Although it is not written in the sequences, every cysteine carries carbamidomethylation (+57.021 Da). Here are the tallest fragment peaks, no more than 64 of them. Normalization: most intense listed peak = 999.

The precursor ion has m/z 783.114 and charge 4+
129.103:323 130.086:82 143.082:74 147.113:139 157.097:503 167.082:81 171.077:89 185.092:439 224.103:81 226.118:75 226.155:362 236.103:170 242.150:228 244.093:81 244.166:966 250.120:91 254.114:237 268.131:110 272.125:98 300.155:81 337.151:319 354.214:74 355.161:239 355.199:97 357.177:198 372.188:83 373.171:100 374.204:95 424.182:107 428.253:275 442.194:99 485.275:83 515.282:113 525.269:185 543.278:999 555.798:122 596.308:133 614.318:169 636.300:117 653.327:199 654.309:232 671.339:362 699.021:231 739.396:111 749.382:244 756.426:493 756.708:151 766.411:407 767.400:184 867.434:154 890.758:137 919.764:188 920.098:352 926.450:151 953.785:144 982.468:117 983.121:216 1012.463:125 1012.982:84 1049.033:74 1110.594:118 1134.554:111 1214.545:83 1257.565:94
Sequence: SPSTSGGSSDGDQRESVQQEPEREQVQPK
P(correct): 90%
Modified residues: none
Formula: C124H201N41O54
Theoretical neutral mass: 3128.4243 Da
Bond coverage: 8 of 28
Protein match: Ubiquitin-conjugating enzyme E2 E2 (UBE2E2, Q96LR5)
Position in protein: 11-39
Observed mass: 3128.427 Da
Fragment ions: {"y2": 244.166, "a2": 157.097, "b2": 185.092, "y2-18": 226.155, "y25(3+) M+1": 920.098, "y1-18": 129.103, "b4-18": 355.161, "b3-18": 254.114, "y17(3+)": 699.021, "int. EQV": 357.177, "y25(3+)": 919.764, "y1": 147.113, "y24(3+)": 890.758, "y9(2+)": 555.798, "y9": 1110.594, "y27(3+)": 982.468, "b4": 373.171, "b5-18": 442.194, "b3": 272.125, "y3-17": 355.199, "y1-17": 130.086, "b2-18": 167.082, "y3-18": 354.214}

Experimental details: Organism(s): Homo sapiens. Fragmentation: HCD.